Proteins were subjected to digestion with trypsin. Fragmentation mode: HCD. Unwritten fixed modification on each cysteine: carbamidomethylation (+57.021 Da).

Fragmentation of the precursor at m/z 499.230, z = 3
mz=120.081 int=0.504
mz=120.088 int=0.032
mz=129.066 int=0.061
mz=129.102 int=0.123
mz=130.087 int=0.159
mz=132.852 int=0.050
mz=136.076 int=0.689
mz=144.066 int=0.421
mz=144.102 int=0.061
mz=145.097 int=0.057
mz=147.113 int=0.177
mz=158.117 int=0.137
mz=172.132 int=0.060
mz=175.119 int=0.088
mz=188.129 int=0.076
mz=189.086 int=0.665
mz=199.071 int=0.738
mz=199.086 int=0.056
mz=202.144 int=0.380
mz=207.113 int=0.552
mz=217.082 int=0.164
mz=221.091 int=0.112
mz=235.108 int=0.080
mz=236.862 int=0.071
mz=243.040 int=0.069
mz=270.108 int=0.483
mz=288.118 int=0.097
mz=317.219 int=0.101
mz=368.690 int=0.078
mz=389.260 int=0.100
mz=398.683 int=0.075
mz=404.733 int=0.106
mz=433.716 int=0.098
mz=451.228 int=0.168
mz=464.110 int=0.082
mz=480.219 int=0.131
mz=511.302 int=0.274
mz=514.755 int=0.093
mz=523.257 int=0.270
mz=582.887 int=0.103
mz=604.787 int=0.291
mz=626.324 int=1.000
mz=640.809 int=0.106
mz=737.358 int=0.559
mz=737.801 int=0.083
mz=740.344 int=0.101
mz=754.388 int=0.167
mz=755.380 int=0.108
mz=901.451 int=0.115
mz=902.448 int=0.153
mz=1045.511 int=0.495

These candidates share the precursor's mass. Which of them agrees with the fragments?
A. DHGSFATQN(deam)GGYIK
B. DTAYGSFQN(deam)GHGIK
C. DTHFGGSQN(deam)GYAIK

DTAYGSFQN(deam)GHGIK, option B. Matched b and y ion counts: 1 for A, 12 for B and 2 for C.

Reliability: high, 99%
Ion assignments:
147.11: y1
317.22: y3
511.30: y5
626.32: y6
754.39: y7
901.45: y8
451.23: y8++
1045.51: y10
523.26: y10++
604.79: y11++
217.08: b2
288.12: b3
129.10: y1-H2O
130.09: y1-NH3
737.36: y7-NH3
199.07: b2-H2O
270.11: b3-H2O
189.09: a2
207.11: int. AY-CO
221.09: int. YG
235.11: int. AY
120.08: immonium F
136.08: immonium Y